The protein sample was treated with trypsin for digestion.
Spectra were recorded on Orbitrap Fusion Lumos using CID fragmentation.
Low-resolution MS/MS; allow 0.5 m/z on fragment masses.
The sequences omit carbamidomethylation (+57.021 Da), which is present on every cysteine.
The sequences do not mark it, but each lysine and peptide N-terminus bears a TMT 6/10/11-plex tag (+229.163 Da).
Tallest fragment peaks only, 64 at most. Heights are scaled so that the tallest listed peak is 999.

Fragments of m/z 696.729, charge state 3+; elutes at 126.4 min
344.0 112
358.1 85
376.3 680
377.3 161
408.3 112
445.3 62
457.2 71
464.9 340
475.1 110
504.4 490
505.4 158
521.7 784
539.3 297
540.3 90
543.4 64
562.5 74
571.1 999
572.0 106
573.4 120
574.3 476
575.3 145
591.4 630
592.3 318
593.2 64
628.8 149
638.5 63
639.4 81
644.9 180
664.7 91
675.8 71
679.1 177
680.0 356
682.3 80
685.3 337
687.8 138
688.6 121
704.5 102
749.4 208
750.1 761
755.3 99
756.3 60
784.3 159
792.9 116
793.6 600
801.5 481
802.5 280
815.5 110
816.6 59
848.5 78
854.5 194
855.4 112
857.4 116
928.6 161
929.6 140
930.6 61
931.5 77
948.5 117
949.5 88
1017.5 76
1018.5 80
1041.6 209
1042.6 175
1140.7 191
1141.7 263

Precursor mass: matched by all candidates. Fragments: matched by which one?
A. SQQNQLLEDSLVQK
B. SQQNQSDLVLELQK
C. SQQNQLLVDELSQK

The answer is C, SQQNQLLVDELSQK. Matched b and y ions per candidate: 8 for A, 7 for B and 13 for C.

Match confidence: 99%
What each peak is: 376.3 (y1 +K), 504.4 (y2 +Q), 591.4 (y3 +S), 704.5 (y4 +L), 948.5 (y6 +DE), 445.3 (b2 +SQ), 573.4 (b3 +Q), 928.6 (b6 +NQL), 464.9 (b6++), 1041.6 (b7 +L), 521.7 (b7++), 1140.7 (b8 +V), 571.1 (b8++), 792.9 (b12++), 857.4 (b13++ +Q), 931.5 (y6-NH3), 749.4 (b11++ or y11-H2O++), 815.5 (b5 or y5-H2O), 377.3 (y1 iso1), 505.4 (y2 iso1), 592.3 (y3 iso1), 949.5 (y6 iso1), 1042.6 (b7 iso1)